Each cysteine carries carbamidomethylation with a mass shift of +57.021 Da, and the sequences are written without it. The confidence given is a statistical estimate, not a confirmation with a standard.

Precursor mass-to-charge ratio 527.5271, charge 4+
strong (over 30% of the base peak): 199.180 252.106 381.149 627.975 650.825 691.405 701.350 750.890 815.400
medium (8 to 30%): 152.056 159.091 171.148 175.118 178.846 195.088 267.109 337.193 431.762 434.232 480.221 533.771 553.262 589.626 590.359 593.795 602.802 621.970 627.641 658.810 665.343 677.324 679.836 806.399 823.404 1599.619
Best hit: IIGGHEVTPHSRPYMASVR
Chance of being right: 99%
Chemical formula: C92H147N29O26S; Mass error: +0.0 ppm; Bond coverage: 10 of 18; Protein: Serine protease 57 (PRSS57, Q6UWY2); Stretches of unproven order: P9-H10, S11-R12, P13-V18
Identified fragments: 815.400 is y14++, 199.180 is a2+, 750.890 is y13++, 650.825 is y11++, 701.350 is y12++, 381.149 is int(GGHE), 252.106 is int(GGH), 823.404 is y7+, 665.343 is y18+++, 589.626 is y15+++, 627.641 is y17+++, 175.118 is y1+, 533.771 is y9++, 593.795 is y10-NH3++, 806.399 is y7-NH3+, 195.088 is int(GH), 434.232 is y11+++, 267.109 is int(HE)

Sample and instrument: Sample: Homo sapiens. Urine samples processed on a 96-well MStern blot plate were analysed by proteomics to discover urinary biomarkers of ovarian cyst. Sample conditions: material: urine; method: MStern blot, Q Exactive, 75 min gradient, DDA. Tandem mass spectra were obtained by HCD.